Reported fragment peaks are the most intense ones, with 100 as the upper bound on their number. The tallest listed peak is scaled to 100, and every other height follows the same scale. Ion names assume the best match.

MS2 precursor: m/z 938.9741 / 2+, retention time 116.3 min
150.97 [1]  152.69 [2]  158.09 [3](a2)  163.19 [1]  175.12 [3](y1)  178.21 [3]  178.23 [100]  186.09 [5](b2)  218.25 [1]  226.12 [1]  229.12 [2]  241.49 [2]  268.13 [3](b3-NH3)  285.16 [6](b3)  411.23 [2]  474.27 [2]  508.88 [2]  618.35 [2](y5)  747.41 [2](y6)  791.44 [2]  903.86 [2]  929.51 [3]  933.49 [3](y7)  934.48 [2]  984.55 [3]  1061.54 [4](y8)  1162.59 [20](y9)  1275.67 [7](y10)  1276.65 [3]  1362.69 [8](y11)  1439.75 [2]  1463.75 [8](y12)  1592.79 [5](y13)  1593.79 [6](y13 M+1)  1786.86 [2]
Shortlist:
- NAVETSITQWEQTITR	99%
Calculated monoisotopic mass: 1875.9327 Da | Mass error: +0.5 ppm | Bonds covered: 11 of 15 | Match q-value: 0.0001 | Observed mass: 1875.934 Da | Residues the ladder does not order: N1-A2, Q12-T15

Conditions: The sample was taken from Arabidopsis thaliana. Proteins were digested with trypsin. The method of fragmentation was HCD.